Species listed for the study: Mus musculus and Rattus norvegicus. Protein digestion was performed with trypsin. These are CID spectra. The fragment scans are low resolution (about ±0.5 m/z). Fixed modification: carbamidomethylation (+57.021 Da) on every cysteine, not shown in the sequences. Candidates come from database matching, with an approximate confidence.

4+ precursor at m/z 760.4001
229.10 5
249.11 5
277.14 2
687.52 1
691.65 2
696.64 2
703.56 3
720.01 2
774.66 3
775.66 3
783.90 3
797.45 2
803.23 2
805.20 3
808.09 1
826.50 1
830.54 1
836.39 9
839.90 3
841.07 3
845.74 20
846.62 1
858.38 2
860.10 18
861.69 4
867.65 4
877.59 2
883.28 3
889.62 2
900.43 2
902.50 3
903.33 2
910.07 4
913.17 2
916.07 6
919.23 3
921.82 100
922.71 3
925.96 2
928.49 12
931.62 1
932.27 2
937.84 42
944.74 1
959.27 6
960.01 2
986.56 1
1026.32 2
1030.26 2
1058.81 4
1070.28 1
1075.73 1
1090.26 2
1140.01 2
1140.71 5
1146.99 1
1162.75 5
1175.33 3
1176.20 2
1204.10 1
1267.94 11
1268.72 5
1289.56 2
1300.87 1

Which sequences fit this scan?
YLGQGLQYGSFTDLRHPTDLLSHPLPL, 99%

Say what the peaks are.
229.10: y2
249.11: a2
803.23: y21+++
805.20: y14++
860.10: y23+++
910.07: b16-H2O++
913.17: y16++
919.23: b16++
921.82: y25+++
937.84: b25+++
1058.81: y19++

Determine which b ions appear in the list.
b16 and b25.